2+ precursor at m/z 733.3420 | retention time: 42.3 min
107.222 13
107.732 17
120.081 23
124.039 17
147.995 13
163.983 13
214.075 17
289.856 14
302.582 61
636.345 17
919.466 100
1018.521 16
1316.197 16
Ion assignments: F immonium = 120.081, y6 = 636.345, y9 = 919.466, y10 = 1018.521
Putative IDs: {"GM[Oxidation]QDVPADVAFGSR": 0.60}
Observed mass: 1464.669 Da

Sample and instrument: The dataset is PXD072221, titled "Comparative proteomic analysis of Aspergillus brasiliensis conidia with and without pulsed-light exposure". Organism(s): Aspergillus brasiliensis CBS 101740. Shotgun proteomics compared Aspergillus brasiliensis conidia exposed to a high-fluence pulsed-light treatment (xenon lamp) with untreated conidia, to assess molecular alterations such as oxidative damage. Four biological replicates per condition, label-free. The sample: strain: CBS 101740; material: conidia; treatment: untreated control; dose: 0 J/cm2. Protease for the digest: trypsin. Mass spectrometer used: Q Exactive HF.